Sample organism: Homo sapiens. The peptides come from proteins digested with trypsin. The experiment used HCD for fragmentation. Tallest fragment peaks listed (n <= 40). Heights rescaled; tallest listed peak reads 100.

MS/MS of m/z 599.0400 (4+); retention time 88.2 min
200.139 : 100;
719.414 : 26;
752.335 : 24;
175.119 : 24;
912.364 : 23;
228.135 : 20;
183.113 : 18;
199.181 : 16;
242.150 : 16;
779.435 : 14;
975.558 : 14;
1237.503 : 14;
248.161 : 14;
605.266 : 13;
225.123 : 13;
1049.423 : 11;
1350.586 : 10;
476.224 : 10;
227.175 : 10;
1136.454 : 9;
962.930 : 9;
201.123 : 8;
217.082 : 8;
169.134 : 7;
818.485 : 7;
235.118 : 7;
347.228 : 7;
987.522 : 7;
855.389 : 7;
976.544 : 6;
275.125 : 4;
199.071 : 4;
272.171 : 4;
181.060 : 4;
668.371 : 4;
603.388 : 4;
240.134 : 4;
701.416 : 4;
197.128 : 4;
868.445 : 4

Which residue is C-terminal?
That is arginine (R).

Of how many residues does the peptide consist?
Length: 19 residues.

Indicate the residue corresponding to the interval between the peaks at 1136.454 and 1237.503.
A gap of 101.049 fits threonine (T), residue mass 101.048.

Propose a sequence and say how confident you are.
NILQSETEKLTSHC[+57.0215]FEWDR, fairly high, 90%

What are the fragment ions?
y1	175.119
internal SE-H2O	199.071
internal IL-CO	199.181
a2	200.139
internal SE	217.082
internal IL	227.175
b2	228.135
internal LQ	242.150
y3	476.224
y4	605.266
y5	752.335
y6	912.364
y15(2+)	962.930
y7	1049.423
y8	1136.454
y9	1237.503
y10	1350.586

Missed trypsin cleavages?
1 skipped, after K9.